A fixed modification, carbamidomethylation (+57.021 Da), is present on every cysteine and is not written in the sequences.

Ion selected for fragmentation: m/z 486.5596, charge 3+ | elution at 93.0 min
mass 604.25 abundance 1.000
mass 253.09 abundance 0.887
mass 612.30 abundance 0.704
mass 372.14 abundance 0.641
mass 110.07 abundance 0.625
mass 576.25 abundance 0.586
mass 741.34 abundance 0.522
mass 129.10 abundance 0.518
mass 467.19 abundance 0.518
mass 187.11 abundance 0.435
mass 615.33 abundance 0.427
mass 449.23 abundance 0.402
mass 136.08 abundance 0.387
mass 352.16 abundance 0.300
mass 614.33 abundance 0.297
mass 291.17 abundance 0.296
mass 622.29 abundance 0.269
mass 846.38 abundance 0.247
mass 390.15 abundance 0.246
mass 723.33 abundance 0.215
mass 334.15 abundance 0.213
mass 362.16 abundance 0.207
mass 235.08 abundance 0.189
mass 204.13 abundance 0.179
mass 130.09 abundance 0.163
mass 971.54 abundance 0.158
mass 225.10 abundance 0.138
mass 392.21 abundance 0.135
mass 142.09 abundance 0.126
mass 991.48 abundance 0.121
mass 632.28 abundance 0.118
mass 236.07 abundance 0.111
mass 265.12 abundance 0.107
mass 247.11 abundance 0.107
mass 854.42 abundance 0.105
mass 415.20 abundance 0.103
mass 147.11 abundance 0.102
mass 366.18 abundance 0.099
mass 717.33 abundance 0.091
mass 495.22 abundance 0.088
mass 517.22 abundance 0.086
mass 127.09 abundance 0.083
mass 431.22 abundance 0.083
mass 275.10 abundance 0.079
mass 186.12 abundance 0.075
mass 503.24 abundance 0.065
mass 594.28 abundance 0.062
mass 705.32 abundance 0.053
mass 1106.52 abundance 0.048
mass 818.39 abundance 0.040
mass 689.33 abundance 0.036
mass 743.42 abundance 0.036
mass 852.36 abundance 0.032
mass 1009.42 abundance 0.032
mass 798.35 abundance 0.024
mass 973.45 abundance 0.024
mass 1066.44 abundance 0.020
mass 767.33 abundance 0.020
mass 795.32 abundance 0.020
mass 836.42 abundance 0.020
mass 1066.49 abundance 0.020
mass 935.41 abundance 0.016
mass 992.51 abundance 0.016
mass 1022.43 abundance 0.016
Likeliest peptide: DVHDHIEYGTSGK
Estimated confidence: secure
Not ruled out: n/a
Modified residues: none
Calculated monoisotopic mass: 1456.6583 Da
Error: -0.9 ppm
Share of listed intensity explained: 77%
Taxon: Arabidopsis thaliana
Observed mass: 1456.657 Da
Residues the ladder does not order: D1-V2
Matched peaks: 110.07 Imm-H, 129.10 y1-H2O, 130.09 y1-NH3, 136.08 Imm-Y, 147.11 y1, 186.12 y2-H2O, 187.11 a2, 204.13 y2, 225.10 HD-CO internal, 253.09 HD internal, 291.17 y3, 334.15 b3-H2O, 352.16 b3, 362.16 y7-H2O^2, 366.18 DHI internal, 390.15 HDH internal, 392.21 y4, 415.20 y11^3, 431.22 y5-H2O, 449.23 y5, 467.19 b4, 495.22 DHIE internal, 576.25 a5, 594.28 y6-H2O, 604.25 b5, 612.30 y6, 622.29 y11^2, 689.33 a6, 717.33 b6, 723.33 y7-H2O, 741.34 y7, 846.38 b7, 854.42 y8, 991.48 y9, 1106.52 y10

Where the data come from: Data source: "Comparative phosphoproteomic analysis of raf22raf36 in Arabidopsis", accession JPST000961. Taxon: Arabidopsis thaliana. The peptides come from proteins digested with trypsin. The instrument used was TripleTOF 5600.